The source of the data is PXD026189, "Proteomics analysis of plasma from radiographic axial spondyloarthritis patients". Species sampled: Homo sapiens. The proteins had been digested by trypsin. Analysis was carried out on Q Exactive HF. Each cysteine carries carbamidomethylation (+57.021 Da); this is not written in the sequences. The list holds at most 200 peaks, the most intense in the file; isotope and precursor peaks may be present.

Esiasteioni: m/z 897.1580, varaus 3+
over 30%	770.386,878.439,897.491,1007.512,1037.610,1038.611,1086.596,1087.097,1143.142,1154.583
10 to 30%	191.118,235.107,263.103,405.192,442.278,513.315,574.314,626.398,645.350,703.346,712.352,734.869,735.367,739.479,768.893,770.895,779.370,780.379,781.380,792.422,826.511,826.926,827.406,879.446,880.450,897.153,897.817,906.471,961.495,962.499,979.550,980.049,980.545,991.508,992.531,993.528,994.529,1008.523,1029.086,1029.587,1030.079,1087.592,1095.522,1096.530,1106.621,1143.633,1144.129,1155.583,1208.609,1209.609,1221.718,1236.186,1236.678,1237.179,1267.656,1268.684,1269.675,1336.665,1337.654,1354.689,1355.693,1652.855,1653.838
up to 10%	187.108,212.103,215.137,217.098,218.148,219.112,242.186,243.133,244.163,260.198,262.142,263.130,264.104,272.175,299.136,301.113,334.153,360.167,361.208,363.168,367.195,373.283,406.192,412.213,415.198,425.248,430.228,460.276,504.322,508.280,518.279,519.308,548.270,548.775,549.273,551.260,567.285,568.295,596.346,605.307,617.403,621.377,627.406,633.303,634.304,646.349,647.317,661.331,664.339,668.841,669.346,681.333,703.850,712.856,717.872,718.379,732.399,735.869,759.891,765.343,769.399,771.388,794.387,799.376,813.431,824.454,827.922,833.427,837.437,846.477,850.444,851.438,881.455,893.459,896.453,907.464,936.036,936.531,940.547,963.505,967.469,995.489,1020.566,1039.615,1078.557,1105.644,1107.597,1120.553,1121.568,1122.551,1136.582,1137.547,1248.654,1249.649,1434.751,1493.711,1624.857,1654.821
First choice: AFWLDVSHNRLEALPNSLLAPLGR, very strong, 99%
Mods: none
Monoisotopic mass: 2688.4500 Da
Matched intensity: 48%
Backbone bonds with an ion: 15 of 23
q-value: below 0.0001
Protein's organism: Homo sapiens
Ions assigned: 187.108 (int(VS)), 191.118 (a(2)), 212.103 (int(PN)), 215.137 (int(LE-CO)), 219.112 (b(2)), 243.133 (int(LE)), 299.136 (int(PNS)), 334.153 (int(FW)), 405.192 (b(3)), 406.192 (b(3)+i), 415.198 (int(WLD)), 425.248 (y(4)-NH3), 442.278 (y(4)), 513.315 (y(5)), 518.279 (b(4)), 519.308 (y(10)²⁺), 605.307 (a(5)), 626.398 (y(6)), 627.406 (y(6)+i), 633.303 (b(5)), 634.304 (b(5)+i), 734.869 (b(12)²⁺), 735.367 (b(12)²⁺+i), 735.869 (b(12)²⁺+2i), 739.479 (y(7)), 770.386 (b(13)²⁺), 770.895 (b(13)²⁺+i), 824.454 (y(22)³⁺), 826.511 (y(8)), 826.926 (b(14)²⁺), 897.153 (precursor³⁺), 897.491 (precursor³⁺+i), 936.036 (y(17)²⁺), 936.531 (y(17)²⁺+i), 940.547 (y(9)), 979.550 (y(18)²⁺), 980.049 (y(18)²⁺+i), 980.545 (y(18)²⁺+2i), 1029.086 (y(19)²⁺), 1029.587 (y(19)²⁺+i), 1037.610 (y(10)), 1038.611 (y(10)+i), 1039.615 (y(10)+2i), 1086.596 (y(20)²⁺), 1087.097 (y(20)²⁺+i), 1087.592 (y(20)²⁺+2i), 1143.142 (y(21)²⁺), 1143.633 (y(21)²⁺+i), 1144.129 (y(21)²⁺+2i), 1208.609 (b(10)-H2O), 1209.609 (b(10)-H2O+i), 1221.718 (y(12)), 1236.186 (y(22)²⁺), 1236.678 (y(22)²⁺+i), 1237.179 (y(22)²⁺+2i), 1249.649 (b(23)-NH3²⁺), 1624.857 (a(14)), 1652.855 (b(14))
Further peaks fit a co-eluting peptide: LKHELTDEELQSLFTNFANVVDK, charge 3, m/z 897.46; its peaks: 242.186 (b(2)), 262.142 (y(2)), 361.208 (y(3)), 460.276 (y(4)), 792.422 (y(7)), 906.471 (y(8)), 1007.512 (y(9)), 1154.583 (y(10)), 1336.665 (b(11))